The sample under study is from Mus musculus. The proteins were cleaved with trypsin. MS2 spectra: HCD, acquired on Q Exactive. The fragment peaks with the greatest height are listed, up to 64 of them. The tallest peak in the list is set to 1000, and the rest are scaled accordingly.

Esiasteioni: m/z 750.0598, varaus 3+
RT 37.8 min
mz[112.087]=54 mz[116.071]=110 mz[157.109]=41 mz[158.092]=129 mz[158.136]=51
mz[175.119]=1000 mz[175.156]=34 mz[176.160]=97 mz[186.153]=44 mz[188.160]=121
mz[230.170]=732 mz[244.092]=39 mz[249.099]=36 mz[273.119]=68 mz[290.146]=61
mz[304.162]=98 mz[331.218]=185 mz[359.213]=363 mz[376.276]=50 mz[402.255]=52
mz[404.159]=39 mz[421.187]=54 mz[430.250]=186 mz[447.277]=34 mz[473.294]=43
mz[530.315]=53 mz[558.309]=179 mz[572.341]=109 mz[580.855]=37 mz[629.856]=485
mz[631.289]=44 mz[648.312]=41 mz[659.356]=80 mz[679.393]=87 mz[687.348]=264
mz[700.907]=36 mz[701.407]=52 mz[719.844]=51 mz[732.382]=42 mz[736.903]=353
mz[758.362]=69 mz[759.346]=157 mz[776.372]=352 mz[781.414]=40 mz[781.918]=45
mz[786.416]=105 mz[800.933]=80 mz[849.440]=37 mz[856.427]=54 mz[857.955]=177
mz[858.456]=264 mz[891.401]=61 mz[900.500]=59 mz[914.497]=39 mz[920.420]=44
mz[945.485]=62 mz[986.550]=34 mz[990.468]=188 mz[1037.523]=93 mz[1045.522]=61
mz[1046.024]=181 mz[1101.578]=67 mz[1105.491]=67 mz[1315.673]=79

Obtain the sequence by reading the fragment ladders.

The neutral mass is 2247.158 Da for the 3+ precursor at m/z 750.0598.

y series read C-terminus first; origin at water plus a proton (19.018):
y1 175.119: +156.101 = R
y2 290.146: +115.027 = D
y3 421.187: +131.041 = M
y5 648.312: +227.125 = a gap consistent with A + R, or L/I + N, or Q + V
y6 776.372: +128.060 = Q
y7 891.401: +115.029 = D
y8 990.468: +99.067 = V
y9 1105.491: +115.023 = D
Going from the last y ion to the whole peptide (MH+): 1142.67 = unidentified residues

b series, N-terminal residue first, counted from a proton (1.007):
b1 359.213: +358.206 = E with the terminal +229.16
b2 430.250: +71.037 = A
b3 558.309: +128.059 = Q
b4 687.348: +129.039 = E
b5 786.416: +99.068 = V

Joining the ladders at b 786.416 and y 1105.491: 357.27 = K(+229.16)

Together the steps give (+229.16)-EAQEVK(+229.16)DVDQ[227.125 Da]MDR, with each open stretch written as its mass.

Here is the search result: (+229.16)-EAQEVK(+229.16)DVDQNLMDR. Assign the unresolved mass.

227.125 Da is NL, whose residues add up to 227.127.
Peptide mass: 2247.157 Da (calculated).

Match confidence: secure, 99%
Peak assignments:
112.087 → imm R-NH3
157.109 → y1-H2O+
158.092 → y1-NH3+
175.119 → y1+
230.170 → cleaved tag
244.092 → int(DQ)
273.119 → y2-NH3+
290.146 → y2+
331.218 → a1+
359.213 → b1+
402.255 → a2+
404.159 → y3-NH3+
421.187 → y3+
430.250 → b2+
473.294 → int(K(+229.16)D)
530.315 → a3+
558.309 → b3+
572.341 → b6++
629.856 → b7++
631.289 → y5-NH3+
648.312 → y5+
659.356 → a4+
679.393 → b8++
687.348 → b4+
701.407 → int(EVK(+229.16)D)
736.903 → b9++
758.362 → y6-H2O+
759.346 → y6-NH3+
776.372 → y6+
781.414 → y11++
781.918 → y11++ 13C
786.416 → b5+
800.933 → b10++
849.440 → b11-NH3++
857.955 → b11++
858.456 → b11++ 13C
891.401 → y7+
914.497 → b12++
945.485 → y14++
990.468 → y8+
1037.523 → b14++
1105.491 → y9+